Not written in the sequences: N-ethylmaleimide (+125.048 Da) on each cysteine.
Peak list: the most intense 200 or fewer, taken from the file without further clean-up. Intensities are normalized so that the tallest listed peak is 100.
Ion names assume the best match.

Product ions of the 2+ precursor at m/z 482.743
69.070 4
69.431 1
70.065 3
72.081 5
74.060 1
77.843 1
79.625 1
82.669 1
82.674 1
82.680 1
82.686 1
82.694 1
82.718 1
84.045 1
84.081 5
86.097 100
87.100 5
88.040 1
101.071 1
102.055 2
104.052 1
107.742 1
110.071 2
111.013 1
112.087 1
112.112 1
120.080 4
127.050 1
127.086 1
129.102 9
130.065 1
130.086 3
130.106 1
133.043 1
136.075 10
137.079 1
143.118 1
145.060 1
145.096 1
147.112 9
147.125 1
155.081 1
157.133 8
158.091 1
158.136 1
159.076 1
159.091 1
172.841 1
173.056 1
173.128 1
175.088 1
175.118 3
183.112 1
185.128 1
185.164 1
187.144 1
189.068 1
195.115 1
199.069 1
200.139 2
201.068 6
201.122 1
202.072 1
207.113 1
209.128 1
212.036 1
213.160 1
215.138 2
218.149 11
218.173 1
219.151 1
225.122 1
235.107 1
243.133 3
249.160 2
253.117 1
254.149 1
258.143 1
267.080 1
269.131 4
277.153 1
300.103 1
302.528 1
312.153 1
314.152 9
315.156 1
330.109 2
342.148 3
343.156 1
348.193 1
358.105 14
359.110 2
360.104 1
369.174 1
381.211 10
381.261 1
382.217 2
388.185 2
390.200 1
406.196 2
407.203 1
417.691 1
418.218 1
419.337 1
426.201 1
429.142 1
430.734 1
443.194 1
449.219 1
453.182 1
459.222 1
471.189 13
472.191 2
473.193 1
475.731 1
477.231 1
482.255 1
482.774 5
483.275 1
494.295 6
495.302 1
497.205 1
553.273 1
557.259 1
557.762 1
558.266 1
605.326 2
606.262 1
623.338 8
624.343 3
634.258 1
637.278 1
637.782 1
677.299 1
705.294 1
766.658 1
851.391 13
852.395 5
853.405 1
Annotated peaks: E-H2O immonium 84.045, K-NH3 immonium 84.081, L/I immonium 86.097, L/I immonium isotope 87.100, E immonium 102.055, y1-H2O 129.102, y1-NH3 130.086, y1-H2O isotope 130.106, Y immonium 136.075, Y immonium isotope 137.079, y1 147.112, y2-H2O 200.139, y2-NH3 201.122, internal-YA-CO 207.113, internal-EL-CO 215.138, y2 218.149, y2 isotope 219.151, internal-EL-H2O 225.122, internal-YA 235.107, internal-EL 243.133, internal-LY-CO 249.160, internal-LY 277.153, a2 314.152, a2 isotope 315.156, internal-CE-CO 330.109, b2 342.148, internal-LYA 348.193, internal-CE 358.105, internal-CE isotope 359.110, y3 381.211, y3 isotope 382.217, internal-ELY-H2O 388.185, internal-ELY 406.196, internal-ELY isotope 407.203, y6-NH3^2+ 417.691, y6^2+ 426.201, a3 443.194, b3-H2O 453.182, b3 471.189, b3 isotope 472.191, b3 2nd isotope 473.193, internal-ELYA 477.231, y4 494.295, y4 isotope 495.302, y5-H2O 605.326, y5 623.338, y5 isotope 624.343, y6 851.391, y6 isotope 852.395, y6 2nd isotope 853.405
Best match: ICELYAK (prob. 95%)
PTMs: only the fixed ones
Intensity explained: 74%
Bonds covered: 6 of 6
Residues whose order the peaks leave open: none

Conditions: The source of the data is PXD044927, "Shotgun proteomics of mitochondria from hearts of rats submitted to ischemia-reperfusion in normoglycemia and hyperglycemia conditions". Species of origin: Rattus norvegicus. Recorded for this sample: material: cardiac mitochondria; treatment: ex vivo ischemia-reperfusion; medium: hyperglycemic Krebs-Henseleit buffer. Digestion enzyme: trypsin. Mass spectrometer: Q Exactive HF.